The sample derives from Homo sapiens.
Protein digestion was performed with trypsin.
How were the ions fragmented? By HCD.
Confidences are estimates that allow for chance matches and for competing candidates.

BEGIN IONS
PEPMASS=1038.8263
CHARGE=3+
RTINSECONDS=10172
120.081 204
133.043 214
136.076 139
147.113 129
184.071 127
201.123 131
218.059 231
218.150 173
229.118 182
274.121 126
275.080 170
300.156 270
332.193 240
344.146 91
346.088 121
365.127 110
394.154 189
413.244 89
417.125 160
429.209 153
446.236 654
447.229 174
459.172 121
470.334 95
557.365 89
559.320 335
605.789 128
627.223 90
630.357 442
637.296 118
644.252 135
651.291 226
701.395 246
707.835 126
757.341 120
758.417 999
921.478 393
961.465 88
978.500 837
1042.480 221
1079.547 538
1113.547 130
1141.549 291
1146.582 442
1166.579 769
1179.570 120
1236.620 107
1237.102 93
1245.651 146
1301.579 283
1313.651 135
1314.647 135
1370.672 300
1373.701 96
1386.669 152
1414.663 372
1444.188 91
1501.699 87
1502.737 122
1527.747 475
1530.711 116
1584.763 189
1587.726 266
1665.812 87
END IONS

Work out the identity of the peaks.
147.113 = y1 +K, 218.150 = y2 +A, 332.193 = y3 +N, 446.236 = y4 +N, 559.320 = y5 +I, 630.357 = y6 +A, 701.395 = y7 +A, 758.417 = y8 +G, 921.478 = y9 +Y, 978.500 = y10 +G, 1079.547 = y11 +T, 1166.579 = y12 +S, 1313.651 = y13 +F, 1370.672 = y14 +G, 1530.711 = y15 +C[+57.0215], 1587.726 = y16 +G, 1179.570 = y22(2+), 229.118 = b2 +ID, 344.146 = b3 +D, 459.172 = b4 +D, 644.252 = b6 +AN, 757.341 = b7 +L, 1042.480 = b9 +ER, 1141.549 = b10 +V, 1301.579 = b11 +C[+57.0215], 651.291 = b11(2+), 1414.663 = b12 +L, 707.835 = b12(2+), 1527.747 = b13 +L, 1584.763 = b14 +G, 429.209 = y4-17, 961.465 = y10-17, 627.223 = b6-17, 201.123 = a2, 1113.547 = a10, 1386.669 = a12, 218.059 = internal GC[+57.0215], 274.121 = internal C[+57.0215]L, 275.080 = internal GC[+57.0215]G, 346.088 = internal DDD, 365.127 = internal C[+57.0215]GF, 417.125 = internal DDDA, 120.081 = imm F, 133.043 = imm C(cam), 136.076 = imm Y, 1314.647 = y13 M+1

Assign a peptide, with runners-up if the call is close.
IDDDANLERVC[+57.0215]LLGC[+57.0215]GFSTGYGAAINNAK - near certain

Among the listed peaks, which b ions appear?
b2, b3, b4, b6, b7, b9, b10, b11, b12, b13 and b14.